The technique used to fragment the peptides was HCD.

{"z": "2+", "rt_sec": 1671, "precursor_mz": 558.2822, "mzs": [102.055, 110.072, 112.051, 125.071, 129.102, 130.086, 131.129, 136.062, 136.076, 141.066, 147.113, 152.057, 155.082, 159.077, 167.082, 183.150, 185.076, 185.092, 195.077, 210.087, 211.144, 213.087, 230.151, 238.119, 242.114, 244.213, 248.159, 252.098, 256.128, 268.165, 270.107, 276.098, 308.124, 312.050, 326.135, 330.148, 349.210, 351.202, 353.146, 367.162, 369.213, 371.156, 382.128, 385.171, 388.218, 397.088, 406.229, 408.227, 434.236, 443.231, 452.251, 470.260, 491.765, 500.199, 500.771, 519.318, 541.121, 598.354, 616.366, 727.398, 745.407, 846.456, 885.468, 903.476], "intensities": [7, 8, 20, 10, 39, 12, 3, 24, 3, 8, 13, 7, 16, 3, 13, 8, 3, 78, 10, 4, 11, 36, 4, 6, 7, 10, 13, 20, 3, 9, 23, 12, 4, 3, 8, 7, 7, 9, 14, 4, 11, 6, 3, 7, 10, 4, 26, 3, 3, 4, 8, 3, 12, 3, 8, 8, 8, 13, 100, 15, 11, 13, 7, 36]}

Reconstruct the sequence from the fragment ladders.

Precursor at m/z 558.2822 and 2+, hence neutral mass 1114.550 Da.

Start at 19.018 (water plus a proton) and follow the y series from the C-terminus:
y1 147.113: +128.095 = K
y2 248.159: +101.046 = T
y3 349.210: +101.051 = T
y4 406.229: +57.019 = G
y5 519.318: +113.089 = L/I
y6 616.366: +97.048 = P
y7 745.407: +129.041 = E
y8 846.456: +101.049 = T
y9 903.476: +57.020 = G
From the last y ion to the whole peptide (MH+): 212.08 = maybe D + P; order not shown

Series: b; read from: N-terminus; start: a proton (1.007):
b2 213.087: +212.080 = maybe D + P; order not shown
b3 270.107: +57.020 = G
b4 371.156: +101.049 = T
b5 500.199: +129.043 = E

These steps get as far as [212.080]GTEPLGTTK, leaving the gaps open. Mass does not tell L from I, so L stands for either.

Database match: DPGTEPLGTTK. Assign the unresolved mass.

DP weighs 212.080, for the gap of 212.080.
Calculated mass 1114.551 Da; observed 1114.550 Da.

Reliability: 99%
What each peak is:
147.113: y1
248.159: y2
349.210: y3
406.229: y4
519.318: y5
616.366: y6
745.407: y7
846.456: y8
903.476: y9
500.771: y10^2+
213.087: b2
270.107: b3
371.156: b4
500.199: b5
129.102: y1-H2O
130.086: y1-NH3
230.151: y2-H2O
388.218: y4-H2O
598.354: y6-H2O
727.398: y7-H2O
885.468: y9-H2O
443.231: y9-H2O^2+
491.765: y10-H2O^2+
195.077: b2-H2O
252.098: b3-H2O
353.146: b4-H2O
185.092: a2
242.114: a3
141.066: int GT-H2O
155.082: int PG
159.077: int GT
183.150: int PL-CO
211.144: int PL
238.119: int PGT-H2O
256.128: int PGT
268.165: int PLG
369.213: int PLGT
385.171: int PGTE
470.260: int PLGTT
102.055: imm E